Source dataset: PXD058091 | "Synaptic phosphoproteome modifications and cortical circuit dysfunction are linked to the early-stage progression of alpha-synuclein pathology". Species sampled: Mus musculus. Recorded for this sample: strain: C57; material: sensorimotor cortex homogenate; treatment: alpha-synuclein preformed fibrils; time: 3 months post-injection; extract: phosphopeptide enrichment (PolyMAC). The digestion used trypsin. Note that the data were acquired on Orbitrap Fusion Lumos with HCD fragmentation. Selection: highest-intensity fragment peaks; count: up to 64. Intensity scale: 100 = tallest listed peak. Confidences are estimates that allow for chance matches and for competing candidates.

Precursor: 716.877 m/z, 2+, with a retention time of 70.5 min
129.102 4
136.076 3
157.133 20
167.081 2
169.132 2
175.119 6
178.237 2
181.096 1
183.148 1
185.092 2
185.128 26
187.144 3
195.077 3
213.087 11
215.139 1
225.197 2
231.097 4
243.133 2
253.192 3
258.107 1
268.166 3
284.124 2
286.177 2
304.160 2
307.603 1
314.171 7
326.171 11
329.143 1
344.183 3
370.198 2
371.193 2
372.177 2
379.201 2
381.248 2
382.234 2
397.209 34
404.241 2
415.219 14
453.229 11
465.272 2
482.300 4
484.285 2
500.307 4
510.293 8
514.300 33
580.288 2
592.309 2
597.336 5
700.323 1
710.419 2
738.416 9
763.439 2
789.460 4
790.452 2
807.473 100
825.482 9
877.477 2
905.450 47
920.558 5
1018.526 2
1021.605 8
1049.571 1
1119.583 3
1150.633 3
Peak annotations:
- y1, 175.119
- y2, 304.160
- y4, 514.300
- y7, 905.450
- y7 2+, 453.229
- y8, 1018.526
- y9, 1119.583
- b2, 185.128
- b3, 314.171
- b4, 415.219
- y5-H3PO4, 597.336
- y6-H3PO4, 710.419
- y7-H3PO4, 807.473
- y7-H3PO4 2+, 404.241
- y8-H3PO4, 920.558
- y9-H3PO4, 1021.605
- b4-H2O, 397.209
- b5-H2O, 510.293
- a2, 157.133
- a3, 286.177
- internal-TI-CO, 187.144
- internal-ET-H2O, 213.087
- internal-TI, 215.139
- internal-ET, 231.097
- internal-LE, 243.133
- internal-LET-H2O, 326.171
- internal-LET, 344.183
Best match: ALETIPIT(+79.97)PIER 0.99
Chemical formula: C61H106N15O22P
Backbone bonds with an ion: 7 of 11
From protein: Bridge-like lipid transfer protein family member 1 (Bltp1, A2AAE1)
Protein positions: 3989-4000
Organism: Mus musculus
Measured neutral mass: 1431.739 Da
Residues the ladder does not order: A1-L2, P6-T8, P9-I10